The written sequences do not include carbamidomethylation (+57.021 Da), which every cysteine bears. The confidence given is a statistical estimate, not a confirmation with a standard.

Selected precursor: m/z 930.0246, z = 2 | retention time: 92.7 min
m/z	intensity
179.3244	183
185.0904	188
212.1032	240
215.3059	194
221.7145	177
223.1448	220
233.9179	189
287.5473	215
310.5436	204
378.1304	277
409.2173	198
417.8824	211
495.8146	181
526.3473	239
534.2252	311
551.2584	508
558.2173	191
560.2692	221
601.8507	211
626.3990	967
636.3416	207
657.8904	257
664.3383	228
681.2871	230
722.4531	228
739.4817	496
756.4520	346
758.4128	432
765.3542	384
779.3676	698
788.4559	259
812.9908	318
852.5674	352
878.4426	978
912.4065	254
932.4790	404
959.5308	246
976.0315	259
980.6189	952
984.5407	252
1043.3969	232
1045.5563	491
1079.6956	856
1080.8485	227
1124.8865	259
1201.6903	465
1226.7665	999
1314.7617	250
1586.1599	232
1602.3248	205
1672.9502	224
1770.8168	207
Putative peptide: VGVDDFFVQIIPILQR (confidence 90%)
PTMs: none
Chemical formula: C88H139N21O23
Calculated monoisotopic mass: 1858.0353 Da
Mass error: -0.3 ppm
Explained intensity: 29%
Backbone bonds with an ion: 6 of 15
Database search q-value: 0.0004
Species: Entamoeba histolytica
Neutral mass: 1858.035 Da
Stretches of unproven order: V1-F6, P12-R16
Assignments:
179.3244	183	?
185.0904	188	?
212.1032	240	?
215.3059	194	?
221.7145	177	?
223.1448	220	?
233.9179	189	?
287.5473	215	?
310.5436	204	?
378.1304	277	int. DDF
409.2173	198	?
417.8824	211	?
495.8146	181	?
526.3473	239	?
534.2252	311	?
551.2584	508	?
558.2173	191	?
560.2692	221	?
601.8507	211	?
626.3990	967	y5
636.3416	207	?
657.8904	257	?
664.3383	228	?
681.2871	230	?
722.4531	228	y6-NH3
739.4817	496	y6
756.4520	346	?
758.4128	432	?
765.3542	384	?
779.3676	698	?
788.4559	259	?
812.9908	318	?
852.5674	352	y7
878.4426	978	?
912.4065	254	?
932.4790	404	?
959.5308	246	?
976.0315	259	?
980.6189	952	y8
984.5407	252	?
1043.3969	232	?
1045.5563	491	?
1079.6956	856	y9
1080.8485	227	?
1124.8865	259	?
1201.6903	465	?
1226.7665	999	y10
1314.7617	250	?
1586.1599	232	?
1602.3248	205	?
1672.9502	224	?
1770.8168	207	?

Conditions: The sample was taken from Entamoeba histolytica HM-1:IMSS. Conditions of this sample: strain: HM-1:IMSS; material: trophozoites; genotype: HA-EhRacM overexpression; treatment: DSP crosslinking; medium: BIS medium; extract: anti-HA co-immunoprecipitation eluate. Protease used: trypsin. Spectra were acquired on Orbitrap Fusion Lumos.